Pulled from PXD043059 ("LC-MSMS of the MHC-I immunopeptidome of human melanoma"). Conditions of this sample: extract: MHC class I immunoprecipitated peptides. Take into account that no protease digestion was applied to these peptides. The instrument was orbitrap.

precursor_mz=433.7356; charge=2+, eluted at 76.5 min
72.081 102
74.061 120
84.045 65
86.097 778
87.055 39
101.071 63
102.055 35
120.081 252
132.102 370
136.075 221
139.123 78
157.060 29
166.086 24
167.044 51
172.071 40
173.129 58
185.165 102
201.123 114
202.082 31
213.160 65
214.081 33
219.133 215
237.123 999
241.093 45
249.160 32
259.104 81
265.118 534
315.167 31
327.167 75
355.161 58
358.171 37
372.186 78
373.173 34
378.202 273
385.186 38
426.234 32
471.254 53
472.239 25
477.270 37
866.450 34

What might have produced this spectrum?
TYLVGNSL (0.99)

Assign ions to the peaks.
Imm-V: 72.081
a1: 74.061
Imm-L/I: 86.097
Imm-N: 87.055
y1: 132.102
Imm-Y: 136.075
int. GN: 172.071
int. LV-CO: 185.165
y2-H2O: 201.123
int. NS: 202.082
int. LV: 213.160
y2: 219.133
a2: 237.123
int. GNS-H2O: 241.093
int. GNS: 259.104
b2: 265.118
y3-H2O: 315.167
int. VGNS: 358.171
y4-H2O: 372.186
y4-NH3: 373.173
b3: 378.202
y5-H2O: 471.254
y5-NH3: 472.239
b4: 477.270